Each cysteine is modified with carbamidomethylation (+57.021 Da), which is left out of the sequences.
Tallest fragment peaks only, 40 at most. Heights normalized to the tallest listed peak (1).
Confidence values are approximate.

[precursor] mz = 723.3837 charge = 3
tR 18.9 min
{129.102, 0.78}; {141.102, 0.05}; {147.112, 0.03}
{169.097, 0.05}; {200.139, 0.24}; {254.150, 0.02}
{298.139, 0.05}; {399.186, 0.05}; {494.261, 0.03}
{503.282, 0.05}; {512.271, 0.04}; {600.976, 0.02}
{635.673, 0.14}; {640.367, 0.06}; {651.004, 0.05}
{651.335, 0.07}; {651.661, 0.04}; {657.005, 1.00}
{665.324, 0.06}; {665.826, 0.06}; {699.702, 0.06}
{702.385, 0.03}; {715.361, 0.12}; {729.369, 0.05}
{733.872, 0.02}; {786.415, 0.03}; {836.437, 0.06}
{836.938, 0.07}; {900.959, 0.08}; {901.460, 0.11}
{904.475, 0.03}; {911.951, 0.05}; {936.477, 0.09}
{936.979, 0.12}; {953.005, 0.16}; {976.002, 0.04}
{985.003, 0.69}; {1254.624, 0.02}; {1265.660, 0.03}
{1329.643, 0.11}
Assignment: AKPAETLKPM[Oxidation]GNAKPDENLK (0.90)
Modified residues: oxidation on M10
Monoisotopic mass: 2167.1307 Da
Source protein: Myosin light chain kinase, smooth muscle (MYLK, Q15746)
Residues: 1041-1060
Measured neutral mass: 2167.129 Da
What each peak is: y1-18 at 129.102, y1 at 147.112, b2 at 200.139, internal PAE at 298.139, internal PAET at 399.186, y4 at 503.282, internal PAETL at 512.271, internal PAETLK at 640.367, y18^3+ at 657.005, y12^2+ at 665.324, y12^2+ 13C at 665.826, y19^3+ at 699.702, y6 at 715.361, y13^2+ at 729.369, y15^2+ at 836.437, y15^2+ 13C at 836.938, y16^2+ at 900.959, y16^2+ 13C at 901.460, y17-64^2+ at 904.475, y17^2+ at 936.477, y17^2+ 13C at 936.979, y18-64^2+ at 953.005, y18-18^2+ at 976.002, y18^2+ at 985.003, y12 at 1329.643

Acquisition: The sample originates from Homo sapiens. Ion dissociation was performed by HCD.